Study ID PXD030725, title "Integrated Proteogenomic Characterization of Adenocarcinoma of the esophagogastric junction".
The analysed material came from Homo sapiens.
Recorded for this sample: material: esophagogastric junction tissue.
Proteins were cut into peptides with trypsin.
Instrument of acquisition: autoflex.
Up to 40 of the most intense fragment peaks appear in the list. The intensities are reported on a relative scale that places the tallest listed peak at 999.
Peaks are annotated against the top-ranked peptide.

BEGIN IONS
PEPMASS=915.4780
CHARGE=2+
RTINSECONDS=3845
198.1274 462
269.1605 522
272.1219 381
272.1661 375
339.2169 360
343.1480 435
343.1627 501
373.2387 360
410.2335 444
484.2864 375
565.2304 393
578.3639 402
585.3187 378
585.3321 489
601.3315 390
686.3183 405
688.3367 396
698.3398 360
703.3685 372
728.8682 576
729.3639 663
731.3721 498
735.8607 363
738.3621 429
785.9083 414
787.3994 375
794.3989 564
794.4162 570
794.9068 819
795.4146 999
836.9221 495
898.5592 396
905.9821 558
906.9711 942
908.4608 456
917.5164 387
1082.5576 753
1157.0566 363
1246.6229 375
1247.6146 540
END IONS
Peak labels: 269.1605 (y2) | 1082.5576 (y9) | 794.4162 (y13^2) | 585.3187 (b5) | 578.3639 (y5-H2O) | 728.8682 (y12-H2O^2) | 729.3639 (y12-NH3^2) | 785.9083 (y13-NH3^2) | 731.3721 (b6-NH3) | 787.3994 (b7-H2O) | 906.9711 (precursor-NH3^2)
Potential peptides:
  EILQTYGYEHILTLH (prob. 25%)
  MVTPRGIIEKSC(cam)QGPR as its M+1 isotope (prob. 10%)
  something unlisted (prob. 65%)
More than one peptide fits the precursor and some of the fragments.
Precursor neutral mass: 1828.941 Da